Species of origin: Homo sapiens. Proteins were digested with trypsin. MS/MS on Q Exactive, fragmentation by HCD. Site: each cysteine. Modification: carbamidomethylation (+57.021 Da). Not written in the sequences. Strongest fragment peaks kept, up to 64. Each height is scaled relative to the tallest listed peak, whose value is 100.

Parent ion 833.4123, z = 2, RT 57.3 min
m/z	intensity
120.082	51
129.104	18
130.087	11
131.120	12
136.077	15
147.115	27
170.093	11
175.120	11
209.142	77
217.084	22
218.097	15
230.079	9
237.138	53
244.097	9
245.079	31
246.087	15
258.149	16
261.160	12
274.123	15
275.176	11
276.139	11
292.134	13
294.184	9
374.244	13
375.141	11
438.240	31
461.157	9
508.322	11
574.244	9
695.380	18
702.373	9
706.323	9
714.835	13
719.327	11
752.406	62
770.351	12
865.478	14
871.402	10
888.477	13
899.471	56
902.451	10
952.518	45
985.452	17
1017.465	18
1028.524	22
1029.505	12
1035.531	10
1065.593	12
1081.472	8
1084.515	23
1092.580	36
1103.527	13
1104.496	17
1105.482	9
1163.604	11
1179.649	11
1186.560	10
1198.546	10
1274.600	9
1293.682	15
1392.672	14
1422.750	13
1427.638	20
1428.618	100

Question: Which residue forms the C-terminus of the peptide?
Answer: K (lysine).

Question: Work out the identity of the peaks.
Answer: [(120.082, "imm F"), (129.104, "y1-H2O"), (130.087, "y1-NH3"), (147.115, "y1"), (261.160, "y2"), (274.123, "b2"), (374.244, "y3"), (888.477, "y8"), (1035.531, "y9"), (1092.580, "y10"), (1163.604, "y11"), (1392.672, "y13")]

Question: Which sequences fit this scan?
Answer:
1) LCDNAGFDATNILNK | high, 99%

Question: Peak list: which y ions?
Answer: y1, y2, y3, y8, y9, y10, y11 and y13.

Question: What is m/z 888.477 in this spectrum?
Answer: What appears at m/z 888.477 is y8, namely the last 8 residues (DATNILNK), charge 1+.